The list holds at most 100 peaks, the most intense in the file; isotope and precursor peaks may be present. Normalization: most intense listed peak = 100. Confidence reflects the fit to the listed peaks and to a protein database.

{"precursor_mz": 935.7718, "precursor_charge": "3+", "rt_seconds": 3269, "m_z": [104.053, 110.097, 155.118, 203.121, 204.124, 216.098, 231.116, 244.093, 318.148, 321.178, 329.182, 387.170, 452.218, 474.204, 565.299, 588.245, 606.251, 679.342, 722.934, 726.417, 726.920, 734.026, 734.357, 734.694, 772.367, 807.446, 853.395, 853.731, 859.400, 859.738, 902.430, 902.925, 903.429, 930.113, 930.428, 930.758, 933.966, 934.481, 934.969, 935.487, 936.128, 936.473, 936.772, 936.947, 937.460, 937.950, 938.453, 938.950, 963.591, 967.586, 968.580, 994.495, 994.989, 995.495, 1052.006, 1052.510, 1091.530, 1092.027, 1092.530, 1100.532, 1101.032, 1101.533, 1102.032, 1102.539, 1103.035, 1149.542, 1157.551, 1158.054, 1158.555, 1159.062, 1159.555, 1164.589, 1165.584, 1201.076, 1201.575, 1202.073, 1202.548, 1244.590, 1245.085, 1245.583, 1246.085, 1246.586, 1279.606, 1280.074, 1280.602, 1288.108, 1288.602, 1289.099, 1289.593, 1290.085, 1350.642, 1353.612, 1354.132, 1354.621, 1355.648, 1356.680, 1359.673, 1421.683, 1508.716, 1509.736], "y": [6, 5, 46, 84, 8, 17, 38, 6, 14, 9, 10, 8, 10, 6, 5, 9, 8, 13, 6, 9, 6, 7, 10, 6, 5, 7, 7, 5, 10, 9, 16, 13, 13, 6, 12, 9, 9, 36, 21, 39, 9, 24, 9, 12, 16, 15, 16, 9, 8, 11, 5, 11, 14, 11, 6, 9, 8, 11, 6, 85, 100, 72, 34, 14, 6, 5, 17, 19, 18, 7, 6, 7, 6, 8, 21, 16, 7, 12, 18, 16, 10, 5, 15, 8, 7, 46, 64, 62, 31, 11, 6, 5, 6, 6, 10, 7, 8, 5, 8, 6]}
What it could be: {"VMSSSNPDLAGTHSAADEEVKNIMSSK": "99%"}
Formula: C114H189N33O45S2; Mass error: -0.7 ppm; Explained intensity: 69%; Source protein: Dedicator of cytokinesis protein 8 (DOCK8, Q8NF50); Neutral mass: 2804.294 Da; Residues whose order the peaks leave open: G11-H13, E18-V20, S25-K27
Ion assignments:
321.178: y3
452.218: y4
565.299: y5
679.342: y6
807.446: y7
1164.589: y10
1279.606: y11
1350.642: y12
1421.683: y13
1508.716: y14
902.430: y17²⁺
937.950: y18²⁺
994.495: y19²⁺
1052.006: y20²⁺
1100.532: y21²⁺
1157.551: y22²⁺
1201.076: y23²⁺
1244.590: y24²⁺
1288.108: y25²⁺
1353.612: y26²⁺
231.116: b2
318.148: b3
606.251: b6
1091.530: y21-H2O²⁺
387.170: b4-H2O
474.204: b5-H2O
588.245: b6-H2O
203.121: a2
930.113: precursor-NH3³⁺
104.053: immonium M
204.124: a2 13C
902.925: y17²⁺ 13C
903.429: y17²⁺ 13C2
938.453: y18²⁺ 13C
938.950: y18²⁺ 13C2
994.989: y19²⁺ 13C
995.495: y19²⁺ 13C2
1052.510: y20²⁺ 13C
1092.027: y21-H2O²⁺ 13C
1092.530: y21-H2O²⁺ 13C2
1101.032: y21²⁺ 13C
1101.533: y21²⁺ 13C2
1102.032: y21²⁺ 13C3
1158.054: y22²⁺ 13C
1158.555: y22²⁺ 13C2
1159.062: y22²⁺ 13C3
1165.584: y10 13C
1201.575: y23²⁺ 13C
1202.073: y23²⁺ 13C2
1245.085: y24²⁺ 13C
1245.583: y24²⁺ 13C2
1246.085: y24²⁺ 13C3
1280.602: y11 13C
1288.602: y25²⁺ 13C
1289.099: y25²⁺ 13C2
1289.593: y25²⁺ 13C3

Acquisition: Organism(s): Homo sapiens. Sample conditions: extract: whole proteome; method: triplex SILAC (light/medium/heavy), basic reversed-phase fractionation, Q Exactive; silac mix: light DMSO, medium lenalidomide 1 uM, heavy lenalidomide 10 uM; fraction: 03. Cleaved with trypsin. Frag. method: HCD.